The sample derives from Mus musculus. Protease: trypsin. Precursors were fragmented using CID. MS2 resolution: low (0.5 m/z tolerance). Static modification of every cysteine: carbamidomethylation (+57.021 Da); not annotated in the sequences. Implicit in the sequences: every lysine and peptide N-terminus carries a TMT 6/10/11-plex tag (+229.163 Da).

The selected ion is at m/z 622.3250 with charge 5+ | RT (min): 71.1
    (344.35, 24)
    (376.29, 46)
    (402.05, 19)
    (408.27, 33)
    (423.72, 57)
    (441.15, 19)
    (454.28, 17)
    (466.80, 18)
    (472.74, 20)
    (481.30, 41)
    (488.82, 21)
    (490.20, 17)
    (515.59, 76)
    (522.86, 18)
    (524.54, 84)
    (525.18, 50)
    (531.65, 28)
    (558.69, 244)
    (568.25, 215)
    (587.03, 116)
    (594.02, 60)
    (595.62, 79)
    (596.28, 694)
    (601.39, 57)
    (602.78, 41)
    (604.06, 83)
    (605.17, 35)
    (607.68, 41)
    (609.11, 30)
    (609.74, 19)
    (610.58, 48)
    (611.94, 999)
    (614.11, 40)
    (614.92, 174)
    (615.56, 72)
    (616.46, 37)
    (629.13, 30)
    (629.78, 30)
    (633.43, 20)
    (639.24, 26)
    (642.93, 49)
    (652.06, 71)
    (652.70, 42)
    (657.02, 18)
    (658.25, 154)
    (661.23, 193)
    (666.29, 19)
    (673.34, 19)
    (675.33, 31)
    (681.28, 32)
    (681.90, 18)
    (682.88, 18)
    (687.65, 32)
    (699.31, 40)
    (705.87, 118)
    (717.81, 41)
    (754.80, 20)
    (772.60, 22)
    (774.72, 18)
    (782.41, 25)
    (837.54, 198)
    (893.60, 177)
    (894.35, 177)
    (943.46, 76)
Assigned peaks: y1 +K at 376.29 | y8++ at 568.25 | y9++ +S at 611.94 | y12++ +ELV at 782.41 | b11++ at 837.54 | b11+++ at 558.69 | b12++ +L at 894.35 | b12+++ at 596.28 | y3 or y10++ at 661.23
Candidates, best first:
- FYDQLNHHIFELVSSSDANERK: almost certain, 99%
Backbone bonds with an ion: 6 of 21; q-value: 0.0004; Observed mass: 3106.589 Da